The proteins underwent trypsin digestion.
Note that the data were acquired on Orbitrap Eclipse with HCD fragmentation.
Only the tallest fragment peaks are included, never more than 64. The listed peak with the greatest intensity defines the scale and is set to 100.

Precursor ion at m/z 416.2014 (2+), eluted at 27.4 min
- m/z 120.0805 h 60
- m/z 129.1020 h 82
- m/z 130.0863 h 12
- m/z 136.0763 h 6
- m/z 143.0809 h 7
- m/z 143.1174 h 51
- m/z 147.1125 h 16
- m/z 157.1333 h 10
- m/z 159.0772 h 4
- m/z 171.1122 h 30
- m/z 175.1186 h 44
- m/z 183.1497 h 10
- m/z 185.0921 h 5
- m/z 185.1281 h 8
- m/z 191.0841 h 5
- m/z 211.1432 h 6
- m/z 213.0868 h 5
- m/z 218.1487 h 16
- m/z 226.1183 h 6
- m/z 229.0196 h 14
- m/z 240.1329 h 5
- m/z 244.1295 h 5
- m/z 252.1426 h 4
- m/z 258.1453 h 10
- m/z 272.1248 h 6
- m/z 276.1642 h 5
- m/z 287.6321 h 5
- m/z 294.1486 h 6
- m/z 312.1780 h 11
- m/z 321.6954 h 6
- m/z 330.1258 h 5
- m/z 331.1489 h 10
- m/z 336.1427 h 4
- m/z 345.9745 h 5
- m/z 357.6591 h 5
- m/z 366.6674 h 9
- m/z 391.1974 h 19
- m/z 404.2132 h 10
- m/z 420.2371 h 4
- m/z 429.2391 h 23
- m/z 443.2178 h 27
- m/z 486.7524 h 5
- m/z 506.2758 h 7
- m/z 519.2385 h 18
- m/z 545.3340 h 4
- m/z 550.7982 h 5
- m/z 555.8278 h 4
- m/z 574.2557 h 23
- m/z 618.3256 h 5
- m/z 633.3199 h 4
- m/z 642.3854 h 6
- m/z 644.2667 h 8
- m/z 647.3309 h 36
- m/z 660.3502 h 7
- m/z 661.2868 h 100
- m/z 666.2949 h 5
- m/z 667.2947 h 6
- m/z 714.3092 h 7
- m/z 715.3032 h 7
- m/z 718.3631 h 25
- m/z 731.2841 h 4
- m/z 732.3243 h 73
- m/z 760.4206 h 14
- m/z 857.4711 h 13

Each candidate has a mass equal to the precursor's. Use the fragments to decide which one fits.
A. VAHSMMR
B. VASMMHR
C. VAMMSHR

B (VASMMHR). Matches (b and y ions) = 6 for A, 11 for B and 7 for C.

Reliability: 0.99
Interpreted peaks:
m/z 661.29: y(5)
m/z 732.32: y(6)
m/z 143.12: a(2)
m/z 175.12: y(1)
m/z 171.11: b(2)
m/z 443.22: y(3)
m/z 574.26: y(4)
m/z 312.18: y(2)
m/z 258.15: b(3)
m/z 331.15: y(5)^2+
m/z 366.67: y(6)^2+
m/z 644.27: y(5)-17
m/z 714.31: y(6)-18
m/z 715.30: y(6)-17
m/z 240.13: b(3)-18
m/z 357.66: y(6)-18^2+
m/z 287.63: y(4)^2+
m/z 159.08: internal-AS